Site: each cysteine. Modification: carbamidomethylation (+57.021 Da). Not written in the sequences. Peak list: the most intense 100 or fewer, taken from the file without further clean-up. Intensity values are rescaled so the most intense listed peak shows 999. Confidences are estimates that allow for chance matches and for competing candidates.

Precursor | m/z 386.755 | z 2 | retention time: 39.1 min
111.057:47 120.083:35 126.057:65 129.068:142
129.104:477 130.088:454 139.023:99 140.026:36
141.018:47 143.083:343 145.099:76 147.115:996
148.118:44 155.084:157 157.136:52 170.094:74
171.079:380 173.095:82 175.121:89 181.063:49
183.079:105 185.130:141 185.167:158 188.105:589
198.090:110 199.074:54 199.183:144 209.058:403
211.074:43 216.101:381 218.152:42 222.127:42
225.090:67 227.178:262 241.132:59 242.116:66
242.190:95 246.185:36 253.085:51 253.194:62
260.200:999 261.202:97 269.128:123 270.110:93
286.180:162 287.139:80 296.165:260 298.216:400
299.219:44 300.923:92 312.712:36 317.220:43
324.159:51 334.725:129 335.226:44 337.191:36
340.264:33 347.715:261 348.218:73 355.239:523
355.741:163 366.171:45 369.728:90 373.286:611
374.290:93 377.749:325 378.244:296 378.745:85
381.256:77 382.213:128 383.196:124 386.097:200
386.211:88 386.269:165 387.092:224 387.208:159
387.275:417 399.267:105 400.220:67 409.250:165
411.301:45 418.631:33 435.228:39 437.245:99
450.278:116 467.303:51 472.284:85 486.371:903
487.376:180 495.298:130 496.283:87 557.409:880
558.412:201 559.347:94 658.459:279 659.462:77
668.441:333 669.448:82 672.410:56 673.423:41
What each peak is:
147.12 → y1 +K
260.20 → y2 +I
373.29 → y3 +I
486.37 → y4 +L
557.41 → y5 +A
658.46 → y6 +T
216.10 → b2 +NT
287.14 → b3 +A
400.22 → b4 +L
129.10 → y1-H2O
130.09 → y1-NH3
242.19 → y2-H2O
198.09 → b2-H2O
199.07 → b2-NH3
269.13 → b3-H2O
270.11 → b3-NH3
382.21 → b4-H2O
383.20 → b4-NH3
495.30 → b5-H2O
496.28 → b5-NH3
188.11 → a2
377.75 → prec-H2O++
378.24 → prec-NH3++
145.10 → internal TA-CO
155.08 → internal TA-H2O
157.14 → internal AL-CO
173.10 → internal TA
185.13 → internal AL
199.18 → internal LI-CO
227.18 → internal LI
286.18 → internal TAL
298.22 → internal ALI
340.26 → internal LII
399.27 → internal TALI
411.30 → internal ALII
148.12 → y1 M+1
261.20 → y2 M+1
299.22 → internal ALI M+1
374.29 → y3 M+1
378.75 → prec-NH3++ M+1
487.38 → y4 M+1
558.41 → y5 M+1
659.46 → y6 M+1
Putative peptide: NTALIIK (0.99)
PTMs: none | Elemental formula: C35H65N9O10 | Share of listed intensity explained: 61% | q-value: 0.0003 | Species: Carnobacterium maltaromaticum | Precursor neutral mass: 771.495 Da

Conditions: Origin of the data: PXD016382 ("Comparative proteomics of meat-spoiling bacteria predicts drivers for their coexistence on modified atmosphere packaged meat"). Enzyme used for proteolysis: trypsin. Instrument used: Q Exactive HF-X. Fragmentation used: HCD.